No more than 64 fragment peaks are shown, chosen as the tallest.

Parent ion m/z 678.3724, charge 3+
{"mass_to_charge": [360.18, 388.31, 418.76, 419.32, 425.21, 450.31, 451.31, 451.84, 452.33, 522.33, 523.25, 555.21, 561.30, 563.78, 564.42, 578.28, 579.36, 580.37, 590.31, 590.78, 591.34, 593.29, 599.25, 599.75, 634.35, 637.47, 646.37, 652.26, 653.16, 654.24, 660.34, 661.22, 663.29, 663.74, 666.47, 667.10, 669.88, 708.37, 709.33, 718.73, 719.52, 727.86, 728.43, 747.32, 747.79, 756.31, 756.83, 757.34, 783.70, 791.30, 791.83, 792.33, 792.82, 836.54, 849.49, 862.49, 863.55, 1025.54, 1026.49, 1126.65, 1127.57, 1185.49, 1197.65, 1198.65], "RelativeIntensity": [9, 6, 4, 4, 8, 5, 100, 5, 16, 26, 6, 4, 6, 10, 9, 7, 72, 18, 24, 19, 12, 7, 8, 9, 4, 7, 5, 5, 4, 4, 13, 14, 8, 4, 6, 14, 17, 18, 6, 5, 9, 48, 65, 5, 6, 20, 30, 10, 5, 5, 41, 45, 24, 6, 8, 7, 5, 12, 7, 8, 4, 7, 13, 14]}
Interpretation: (tmtpro)-IIDSEYTAQEGAK(tmtpro)
Reliability: 99%
PTMs: a TMTpro tag on the N-terminus and a TMTpro tag on K13 | Error: -1.0 ppm | Matched intensity: 52% | Backbone bonds with an ion: 9 of 12 | Measured neutral mass: 2032.095 Da
Labelled peaks: {"y5++": 418.76, "y1": 451.31, "y2": 522.33, "y2 isotope": 523.25, "b7++": 563.78, "y3": 579.36, "y3 isotope": 580.37, "b8-H2O++": 590.31, "b8++": 599.75, "b3": 646.37, "b9++": 663.29, "y4": 708.37, "y4 isotope": 709.33, "b10++": 727.86, "b11-H2O++": 747.32, "b11++": 756.83, "b12++": 792.33, "y5": 836.54, "b5": 862.49, "b6": 1025.54, "b6 isotope": 1026.49, "b7": 1126.65, "b7 isotope": 1127.57, "b8": 1197.65}

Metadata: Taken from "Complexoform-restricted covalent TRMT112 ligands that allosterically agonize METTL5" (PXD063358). Sample origin: Homo sapiens. The digest was prepared with trypsin. The spectra were recorded with CID fragmentation. Low-resolution MS/MS; allow 0.5 m/z on fragment masses.